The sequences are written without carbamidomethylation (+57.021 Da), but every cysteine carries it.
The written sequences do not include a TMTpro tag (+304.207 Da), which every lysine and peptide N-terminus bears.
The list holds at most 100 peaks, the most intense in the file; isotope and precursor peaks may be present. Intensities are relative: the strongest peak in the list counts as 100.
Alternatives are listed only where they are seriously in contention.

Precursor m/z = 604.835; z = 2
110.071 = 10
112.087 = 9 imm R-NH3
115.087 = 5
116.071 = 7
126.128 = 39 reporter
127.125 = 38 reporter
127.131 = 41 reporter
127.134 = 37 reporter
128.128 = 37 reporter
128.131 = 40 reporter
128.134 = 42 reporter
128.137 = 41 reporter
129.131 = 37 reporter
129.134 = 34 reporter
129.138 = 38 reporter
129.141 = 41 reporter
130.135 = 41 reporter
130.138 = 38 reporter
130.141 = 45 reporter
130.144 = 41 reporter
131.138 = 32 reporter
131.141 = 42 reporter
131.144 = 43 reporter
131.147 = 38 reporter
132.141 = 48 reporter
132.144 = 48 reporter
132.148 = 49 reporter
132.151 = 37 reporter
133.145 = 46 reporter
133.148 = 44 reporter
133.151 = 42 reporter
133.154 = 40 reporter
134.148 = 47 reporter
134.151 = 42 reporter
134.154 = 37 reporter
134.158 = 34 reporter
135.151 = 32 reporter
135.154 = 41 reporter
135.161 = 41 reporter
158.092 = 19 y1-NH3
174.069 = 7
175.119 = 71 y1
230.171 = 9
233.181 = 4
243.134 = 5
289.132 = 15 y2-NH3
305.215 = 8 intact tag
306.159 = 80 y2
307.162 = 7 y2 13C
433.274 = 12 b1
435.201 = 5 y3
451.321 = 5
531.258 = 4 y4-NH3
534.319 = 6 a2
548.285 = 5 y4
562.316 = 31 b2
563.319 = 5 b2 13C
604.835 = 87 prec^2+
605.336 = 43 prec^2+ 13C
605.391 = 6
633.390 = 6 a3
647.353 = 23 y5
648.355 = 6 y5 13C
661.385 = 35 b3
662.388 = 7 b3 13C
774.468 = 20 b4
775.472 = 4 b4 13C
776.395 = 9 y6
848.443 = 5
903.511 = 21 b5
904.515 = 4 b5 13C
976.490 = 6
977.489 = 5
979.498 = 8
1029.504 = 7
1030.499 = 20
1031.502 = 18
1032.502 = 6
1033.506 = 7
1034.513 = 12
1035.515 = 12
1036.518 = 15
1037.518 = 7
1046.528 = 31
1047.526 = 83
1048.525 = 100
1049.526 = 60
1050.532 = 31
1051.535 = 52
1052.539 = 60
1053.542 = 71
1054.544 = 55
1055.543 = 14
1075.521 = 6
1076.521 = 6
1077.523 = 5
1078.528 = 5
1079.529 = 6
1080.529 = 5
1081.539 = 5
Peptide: QEVLEMR, 0.99
Molecular formula: C45[13C]7H90N12[15N]2O16S; Calculated monoisotopic mass: 1207.6555 Da; Cleavages seen: 6 of 6; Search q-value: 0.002; Precursor neutral mass: 1207.655 Da; Order taken from the database: none

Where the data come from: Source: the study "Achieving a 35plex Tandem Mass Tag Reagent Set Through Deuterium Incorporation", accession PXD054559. The sample derives from Homo sapiens. Cell lysis in 8 M urea/EPPS, reduction (TCEP), alkylation (iodoacetamide), chloroform-methanol precipitation, Lys-C/trypsin digestion, TMTpro/TMTproD labelling with bridge channel, pooling, Sep-Pak desalting; Orbitrap Exploris 480 / Eclipse LC-MS/MS. Sample conditions: material: cells. For digestion, trypsin was used. The method of fragmentation was HCD.